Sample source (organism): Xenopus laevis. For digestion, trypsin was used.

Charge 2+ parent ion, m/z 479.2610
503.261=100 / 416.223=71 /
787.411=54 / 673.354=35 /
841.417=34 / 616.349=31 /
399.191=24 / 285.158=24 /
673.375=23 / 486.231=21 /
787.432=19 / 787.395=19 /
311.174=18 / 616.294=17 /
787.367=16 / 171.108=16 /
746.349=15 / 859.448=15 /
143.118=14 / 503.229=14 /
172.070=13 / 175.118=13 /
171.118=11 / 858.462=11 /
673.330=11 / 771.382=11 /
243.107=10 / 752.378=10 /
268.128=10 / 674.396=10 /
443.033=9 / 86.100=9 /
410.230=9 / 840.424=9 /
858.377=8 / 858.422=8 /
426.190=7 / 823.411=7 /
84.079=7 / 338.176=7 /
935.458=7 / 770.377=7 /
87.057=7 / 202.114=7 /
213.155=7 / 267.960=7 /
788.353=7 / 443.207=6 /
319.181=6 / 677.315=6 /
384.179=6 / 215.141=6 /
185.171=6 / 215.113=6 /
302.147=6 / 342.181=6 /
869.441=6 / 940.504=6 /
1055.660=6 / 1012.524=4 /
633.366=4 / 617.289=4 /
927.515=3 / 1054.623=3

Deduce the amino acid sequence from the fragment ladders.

In neutral form, the 2+ precursor at m/z 479.2610 has a mass of 956.507 Da.

For the y series, read from the C-terminus and start from water plus a proton (19.018):
y1 175.118: +156.100 = R
y3 319.181: +144.063 = tentatively G + S, order unknown
y4 416.223: +97.042 = P
y5 503.261: +87.038 = S
y6 616.349: +113.088 = L/I
y7 673.354: +57.005 = G
y8 787.411: +114.057 = N
y9 858.462: +71.051 = A
What remains between the final y ion and the whole peptide (MH+)? 99.05 = V

The b-ion series, read from the N-terminus, with a start of 1.007 (one proton):
b2 171.108: +170.101 = tentatively A + V, or G + L/I, order unknown
b3 285.158: +114.050 = N
b4 342.181: +57.023 = G

What the steps support is VANGLSP(144.063 Da)R; they leave the rest open. Mass does not tell L from I, so L stands for either.

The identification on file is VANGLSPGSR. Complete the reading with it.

GS weighs 144.053, for the gap of 144.063.
The whole peptide comes to 956.504 Da, against 956.507 measured.

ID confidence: 99%
Ions assigned: imm(N) at 87.06, a2 at 143.12, b2 at 171.11, int(GL) at 171.12, int(NG) at 172.07, y1 at 175.12, int(ANG) at 243.11, b3-NH3 at 268.13, b3 at 285.16, y3-NH3 at 302.15, y3 at 319.18, b4 at 342.18, y4-NH3 at 399.19, y4 at 416.22, y5-NH3 at 486.23, y5 at 503.26, y6 at 616.35, y7 at 673.35, y8-NH3 at 770.38, y8 at 787.41, y9-H2O at 840.42, y9-NH3 at 841.42, y9 at 858.46